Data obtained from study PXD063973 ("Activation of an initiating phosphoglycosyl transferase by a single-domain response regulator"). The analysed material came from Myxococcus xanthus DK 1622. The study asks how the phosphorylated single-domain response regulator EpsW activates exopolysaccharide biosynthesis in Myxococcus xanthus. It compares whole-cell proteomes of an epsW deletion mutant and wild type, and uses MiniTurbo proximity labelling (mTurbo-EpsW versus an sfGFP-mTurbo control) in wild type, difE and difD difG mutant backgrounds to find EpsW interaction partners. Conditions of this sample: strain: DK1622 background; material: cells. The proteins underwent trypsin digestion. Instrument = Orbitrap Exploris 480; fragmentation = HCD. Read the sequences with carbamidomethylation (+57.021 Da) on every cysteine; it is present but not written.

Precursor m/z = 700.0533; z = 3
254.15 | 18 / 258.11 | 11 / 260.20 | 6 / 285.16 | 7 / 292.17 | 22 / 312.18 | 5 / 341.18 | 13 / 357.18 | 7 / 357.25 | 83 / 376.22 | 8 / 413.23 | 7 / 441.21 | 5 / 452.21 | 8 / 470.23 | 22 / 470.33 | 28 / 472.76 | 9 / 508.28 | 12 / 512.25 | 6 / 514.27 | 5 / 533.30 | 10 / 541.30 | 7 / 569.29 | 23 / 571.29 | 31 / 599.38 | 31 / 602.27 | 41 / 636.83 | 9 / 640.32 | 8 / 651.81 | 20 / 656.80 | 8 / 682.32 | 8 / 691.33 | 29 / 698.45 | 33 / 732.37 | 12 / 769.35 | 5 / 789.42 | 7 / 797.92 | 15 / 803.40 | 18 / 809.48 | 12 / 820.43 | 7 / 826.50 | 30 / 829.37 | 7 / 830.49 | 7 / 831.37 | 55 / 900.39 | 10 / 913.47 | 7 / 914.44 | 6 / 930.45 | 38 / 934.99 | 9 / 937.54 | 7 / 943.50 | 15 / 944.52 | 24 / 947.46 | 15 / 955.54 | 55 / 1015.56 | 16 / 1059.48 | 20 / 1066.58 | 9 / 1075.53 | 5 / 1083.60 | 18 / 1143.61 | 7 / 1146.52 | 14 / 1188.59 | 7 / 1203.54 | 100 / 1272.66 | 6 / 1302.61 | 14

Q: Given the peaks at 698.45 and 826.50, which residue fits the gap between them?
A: Here the gap is 128.05, a match for glutamine (Q) with its residue mass of 128.06.

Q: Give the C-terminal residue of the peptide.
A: Lysine, symbol K.

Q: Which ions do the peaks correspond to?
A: 260.20 is y2; 357.25 is y3; 470.33 is y4; 599.38 is y5; 698.45 is y6; 826.50 is y7; 955.54 is y8; 1083.60 is y9; 797.92 is y15^2+; 943.50 is y17^2+; 376.22 is b3; 944.52 is b9; 472.76 is b9^2+; 1015.56 is b10; 508.28 is b10^2+; 1143.61 is b11; 1272.66 is b12; 636.83 is b12^2+; 809.48 is y7-NH3; 937.54 is y8-H2O; 1066.58 is y9-NH3; 533.30 is y9-H2O^2+; 789.42 is y15-NH3^2+; 934.99 is y17-NH3^2+; 258.11 is internal QE; 292.17 is internal YK; 441.21 is internal PATGN; 512.25 is internal PATGNA

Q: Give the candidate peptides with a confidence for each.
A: IVYKPATGNAQEQVELPLK (0.99)

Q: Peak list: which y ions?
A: y2, y3, y4, y5, y6, y7, y8, y9, y15 and y17.

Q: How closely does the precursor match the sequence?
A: The deviation from the calculated m/z of 700.0563 is -4.3 ppm.